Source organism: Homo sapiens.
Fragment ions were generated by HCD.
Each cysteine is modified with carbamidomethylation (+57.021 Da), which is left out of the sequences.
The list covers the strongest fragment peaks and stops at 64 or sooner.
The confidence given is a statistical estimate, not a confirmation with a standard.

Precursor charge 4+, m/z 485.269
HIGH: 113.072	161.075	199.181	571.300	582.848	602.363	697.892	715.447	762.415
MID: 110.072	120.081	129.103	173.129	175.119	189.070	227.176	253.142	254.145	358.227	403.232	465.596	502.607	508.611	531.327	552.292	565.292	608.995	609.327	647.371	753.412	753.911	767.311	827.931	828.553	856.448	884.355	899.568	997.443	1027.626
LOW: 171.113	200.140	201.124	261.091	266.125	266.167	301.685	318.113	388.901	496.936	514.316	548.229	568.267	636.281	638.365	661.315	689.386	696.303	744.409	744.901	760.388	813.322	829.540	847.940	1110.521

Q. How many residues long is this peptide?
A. It contains 17 residues.

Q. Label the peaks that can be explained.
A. y3 403.232; y4 531.327; y4^2 266.167; y5 602.363; y5^2 301.685; y6 715.447; y6^2 358.227; y8 899.568; y9 1027.626; y9^2 514.316; y10^2 582.848; y10^3 388.901; y11^2 647.371; y12^2 697.892; y12^3 465.596; y13^2 762.415; y13^3 508.611; y14^2 827.931; y14^3 552.292; y15^2 856.448; y15^3 571.300; y16^3 608.995; b2 227.176; b10 1110.521; y11-H2O^2 638.365; y12-NH3^2 689.386; y13-H2O^2 753.412; y15-NH3^2 847.940; a2 199.181; int GM-CO 161.075; int LG 171.113; int GM 189.070; int AK 200.140; int ME 261.091; int HQ 266.125; int GME 318.113; imm H 110.072; y16^3 isotope 609.327; y13-H2O^2 isotope 753.911

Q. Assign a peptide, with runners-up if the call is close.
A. LLGMETEHQALLAKVRE, 0.99

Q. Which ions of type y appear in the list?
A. y3, y4, y5, y6, y8, y9, y10, y11, y12, y13, y14, y15 and y16.